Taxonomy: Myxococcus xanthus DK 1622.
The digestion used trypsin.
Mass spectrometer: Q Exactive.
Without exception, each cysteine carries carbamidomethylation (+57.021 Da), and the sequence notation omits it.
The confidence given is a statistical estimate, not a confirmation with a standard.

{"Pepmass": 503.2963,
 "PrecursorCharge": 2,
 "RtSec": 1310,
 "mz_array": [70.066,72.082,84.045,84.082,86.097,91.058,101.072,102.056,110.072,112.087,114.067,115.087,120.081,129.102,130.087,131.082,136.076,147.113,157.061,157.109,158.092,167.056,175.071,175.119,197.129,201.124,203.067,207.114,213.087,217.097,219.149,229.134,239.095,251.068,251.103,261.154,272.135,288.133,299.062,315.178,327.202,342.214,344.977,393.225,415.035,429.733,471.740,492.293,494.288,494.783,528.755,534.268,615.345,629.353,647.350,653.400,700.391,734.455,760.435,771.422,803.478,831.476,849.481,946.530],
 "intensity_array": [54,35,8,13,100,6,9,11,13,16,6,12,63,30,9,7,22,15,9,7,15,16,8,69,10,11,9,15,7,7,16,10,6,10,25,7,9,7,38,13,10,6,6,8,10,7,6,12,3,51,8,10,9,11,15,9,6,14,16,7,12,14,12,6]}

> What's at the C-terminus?
It is arginine (R).

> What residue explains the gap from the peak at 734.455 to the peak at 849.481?
For a gap of 115.026, the match is aspartate (D), with residue mass 115.027.

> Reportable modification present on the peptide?
No reportable modification.

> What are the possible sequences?
* RDYVILAR 99%

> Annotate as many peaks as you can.
y1 at 175.119; y6 at 734.455; y7 at 849.481; b2 at 272.135; b4 at 534.268; b5 at 647.350; b6 at 760.435; b7 at 831.476; y1-H2O at 157.109; y1-NH3 at 158.092; y3-NH3 at 342.214; a7 at 803.478; precursor-H2O 2+ at 494.288; precursor-NH3 2+ at 494.783; immonium V at 72.082; immonium L/I at 86.097; immonium R-NH3 at 112.087; immonium Y at 136.076